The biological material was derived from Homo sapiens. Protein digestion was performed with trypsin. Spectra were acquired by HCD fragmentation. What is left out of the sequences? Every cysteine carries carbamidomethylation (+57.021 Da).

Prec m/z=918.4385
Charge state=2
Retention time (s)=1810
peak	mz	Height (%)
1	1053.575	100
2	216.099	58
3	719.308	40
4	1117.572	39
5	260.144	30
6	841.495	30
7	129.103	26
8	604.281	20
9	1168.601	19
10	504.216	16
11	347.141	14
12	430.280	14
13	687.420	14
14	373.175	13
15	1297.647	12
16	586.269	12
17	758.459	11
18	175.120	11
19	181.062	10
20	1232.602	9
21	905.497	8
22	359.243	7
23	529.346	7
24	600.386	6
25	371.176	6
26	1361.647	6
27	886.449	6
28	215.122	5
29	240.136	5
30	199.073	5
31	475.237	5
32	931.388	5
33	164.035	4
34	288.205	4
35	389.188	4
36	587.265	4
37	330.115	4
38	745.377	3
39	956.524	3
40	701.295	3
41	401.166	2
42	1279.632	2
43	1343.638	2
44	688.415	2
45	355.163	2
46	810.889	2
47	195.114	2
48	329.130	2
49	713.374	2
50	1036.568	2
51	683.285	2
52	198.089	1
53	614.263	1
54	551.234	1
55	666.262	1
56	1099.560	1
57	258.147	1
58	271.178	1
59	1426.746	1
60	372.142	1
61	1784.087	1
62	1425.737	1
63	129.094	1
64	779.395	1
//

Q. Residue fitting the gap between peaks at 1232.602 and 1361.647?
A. gap=129.045; residue=glutamate (E); residue mass=129.043

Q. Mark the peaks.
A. y1 175.120 | y2 288.205 | y3 359.243 | y4 430.280 | y5 529.346 | y6 600.386 | y7 687.420 | y8 758.459 | y9 905.497 | y11 1117.572 | y12 1232.602 | y13 1361.647 | y14++ 745.377 | y15++ 810.889 | b2 216.099 | b3 347.141 | b4 475.237 | b5 604.281 | b6 719.308 | b8 931.388 | y2-NH3 271.178 | y9-CH4SO 841.495 | y10-CH4SO 956.524 | y11-CH4SO 1053.575 | y11-H2O 1099.560 | y12-CH4SO 1168.601 | y13-CH4SO 1297.647 | y13-H2O 1343.638 | y14-CH4SO 1425.737 | y14-CH4SO++ 713.374 | b2-H2O 198.089 | b2-NH3 199.073 | b3-H2O 329.130 | b3-NH3 330.115 | b5-H2O 586.269 | b6-H2O 701.295 | int(KE-H2O) 240.136 | int(KE) 258.147 | int(MK) 260.144 | int(KED-H2O) 355.163 | int(MKE-H2O) 371.176 | int(KED) 373.175 | int(MKE) 389.188 | int(MKED) 504.216 | y14-CH4SO 13C 1426.746

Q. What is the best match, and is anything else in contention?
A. {"SQMKEDPDM(+15.99)ASAVAAIR": "99%"}

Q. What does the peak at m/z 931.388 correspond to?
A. For m/z 931.388, the assignment is b8: the first 8 residues (SQMKEDPD), charge 1+.

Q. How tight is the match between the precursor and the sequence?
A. That is an error of +3.9 ppm, since the calculated m/z is 918.4349.

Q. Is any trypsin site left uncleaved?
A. The number of missed sites is 1: after K4.

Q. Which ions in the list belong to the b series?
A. b2, b3, b4, b5, b6 and b8.